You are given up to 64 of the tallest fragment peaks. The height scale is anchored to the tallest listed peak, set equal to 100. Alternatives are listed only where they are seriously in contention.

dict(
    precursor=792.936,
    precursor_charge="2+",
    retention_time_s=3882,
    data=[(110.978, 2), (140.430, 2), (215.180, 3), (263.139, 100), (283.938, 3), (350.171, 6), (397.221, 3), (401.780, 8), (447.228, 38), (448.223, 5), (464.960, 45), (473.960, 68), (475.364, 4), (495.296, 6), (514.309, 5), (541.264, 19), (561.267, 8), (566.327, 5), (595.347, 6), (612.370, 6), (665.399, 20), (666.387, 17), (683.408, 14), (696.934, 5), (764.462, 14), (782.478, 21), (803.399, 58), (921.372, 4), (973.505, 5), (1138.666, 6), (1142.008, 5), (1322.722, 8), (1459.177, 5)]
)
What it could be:
1. VSVLNVAVLENPSPF - confident
Modifications: none | Formula: C73H117N17O22 | Explained intensity: 64% | Backbone bonds with an ion: 7 of 14 | Source protein: Histone chaperone ASF1B (ASF1B, Q9NVP2) | Location: 4-18 | Species: Homo sapiens | Precursor neutral mass: 1583.857 Da | Order not fixed by the main ion series: V1-V6, L9-E10, P14-F15
Peak identities:
y2	263.139
y3	350.171
y4	447.228
b5-H2O	495.296
y5	561.267
b6-NH3	595.347
b6	612.370
b7-H2O	665.399
b7-NH3	666.387
b7	683.408
b8-H2O	764.462
b8	782.478
y7	803.399
y9	973.505
b11	1138.666
b13	1322.722

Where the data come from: The biological source of the sample is Homo sapiens. Which fragmentation method? HCD.